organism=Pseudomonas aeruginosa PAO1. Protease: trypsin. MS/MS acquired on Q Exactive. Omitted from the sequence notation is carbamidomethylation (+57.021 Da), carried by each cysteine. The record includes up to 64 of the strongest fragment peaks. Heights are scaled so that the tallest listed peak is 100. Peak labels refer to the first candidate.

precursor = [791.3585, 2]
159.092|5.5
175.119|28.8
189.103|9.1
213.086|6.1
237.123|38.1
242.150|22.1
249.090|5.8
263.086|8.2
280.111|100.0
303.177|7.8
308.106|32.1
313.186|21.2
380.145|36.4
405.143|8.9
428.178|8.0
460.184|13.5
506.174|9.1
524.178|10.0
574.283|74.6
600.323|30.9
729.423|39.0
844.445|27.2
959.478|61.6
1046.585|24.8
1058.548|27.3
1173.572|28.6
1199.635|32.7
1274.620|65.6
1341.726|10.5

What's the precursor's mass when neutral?
The m/z less the proton mass (1.00728), all multiplied by 2, is 1580.702 Da.

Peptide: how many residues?
14 residues in total.

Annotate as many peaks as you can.
175.12 [y1], 280.11 [a2], 308.11 [b2], 506.17 [b4-H2O], 524.18 [b4], 729.42 [y7], 844.45 [y8], 959.48 [y9], 1058.55 [y10], 1173.57 [y11], 1274.62 [y12]

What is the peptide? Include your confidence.
CFTDVDDGIEALAR (confidence 0.90)

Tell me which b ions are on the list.
b2 and b4.